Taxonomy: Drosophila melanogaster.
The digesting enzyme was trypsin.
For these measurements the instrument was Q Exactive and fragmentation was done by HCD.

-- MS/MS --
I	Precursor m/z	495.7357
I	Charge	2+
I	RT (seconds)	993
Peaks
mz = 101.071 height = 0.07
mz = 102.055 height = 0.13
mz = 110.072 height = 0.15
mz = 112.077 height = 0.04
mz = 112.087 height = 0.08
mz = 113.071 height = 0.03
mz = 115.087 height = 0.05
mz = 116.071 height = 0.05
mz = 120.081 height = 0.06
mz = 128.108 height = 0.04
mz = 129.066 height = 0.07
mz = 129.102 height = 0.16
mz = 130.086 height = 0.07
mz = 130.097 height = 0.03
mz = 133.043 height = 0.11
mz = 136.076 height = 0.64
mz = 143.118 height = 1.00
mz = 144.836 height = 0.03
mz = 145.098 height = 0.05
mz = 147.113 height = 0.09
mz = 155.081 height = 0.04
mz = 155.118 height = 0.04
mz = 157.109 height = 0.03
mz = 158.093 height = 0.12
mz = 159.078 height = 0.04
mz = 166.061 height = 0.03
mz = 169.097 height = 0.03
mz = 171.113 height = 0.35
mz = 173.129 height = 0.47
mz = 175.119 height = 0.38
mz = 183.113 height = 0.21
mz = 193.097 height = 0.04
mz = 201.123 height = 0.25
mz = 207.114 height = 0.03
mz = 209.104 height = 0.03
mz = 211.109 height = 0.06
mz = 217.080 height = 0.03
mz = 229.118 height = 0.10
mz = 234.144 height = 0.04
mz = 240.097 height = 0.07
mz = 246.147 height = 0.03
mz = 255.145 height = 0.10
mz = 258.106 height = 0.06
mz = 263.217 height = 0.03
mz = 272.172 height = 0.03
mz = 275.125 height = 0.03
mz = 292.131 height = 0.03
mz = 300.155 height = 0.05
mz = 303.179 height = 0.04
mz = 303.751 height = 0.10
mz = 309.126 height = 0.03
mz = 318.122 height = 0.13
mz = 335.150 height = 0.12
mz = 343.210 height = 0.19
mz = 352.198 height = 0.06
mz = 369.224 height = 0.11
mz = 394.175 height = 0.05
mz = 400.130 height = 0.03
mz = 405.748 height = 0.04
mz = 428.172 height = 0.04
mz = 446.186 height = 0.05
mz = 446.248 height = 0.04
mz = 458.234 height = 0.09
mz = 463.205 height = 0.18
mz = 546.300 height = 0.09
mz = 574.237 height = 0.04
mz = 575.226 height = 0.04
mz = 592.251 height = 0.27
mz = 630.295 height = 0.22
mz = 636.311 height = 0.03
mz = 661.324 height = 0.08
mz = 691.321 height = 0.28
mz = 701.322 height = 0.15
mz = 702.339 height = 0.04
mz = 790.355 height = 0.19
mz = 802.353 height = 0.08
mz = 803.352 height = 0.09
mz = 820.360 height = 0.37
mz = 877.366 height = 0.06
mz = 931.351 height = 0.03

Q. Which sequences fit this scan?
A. AVEVEQC[Carbamidomethyl]R
Certainty: near certain, 99%
Alternative assignments: -

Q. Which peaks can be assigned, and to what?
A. 101.071 -> Imm-Q, 102.055 -> Imm-E, 112.087 -> Imm-R-NH3, 133.043 -> Imm-C(cam), 143.118 -> a2, 157.109 -> y1-H2O, 158.093 -> y1-NH3, 171.113 -> b2, 175.119 -> y1, 300.155 -> b3, 318.122 -> y2-NH3, 335.150 -> y2, 446.186 -> y3-NH3, 463.205 -> y3, 574.237 -> y4-H2O, 575.226 -> y4-NH3, 592.251 -> y4, 691.321 -> y5, 802.353 -> y6-H2O, 820.360 -> y6

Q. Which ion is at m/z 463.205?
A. The peak at m/z 463.205 comes from y3, that is, the last 3 residues (QCR), charge 1+.

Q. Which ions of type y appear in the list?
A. y1, y2, y3, y4, y5 and y6.

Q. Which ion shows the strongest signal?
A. That peak, m/z 143.118, is a2: the first 2 residues (AV), charge 1+, minus CO.

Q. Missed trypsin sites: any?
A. Zero.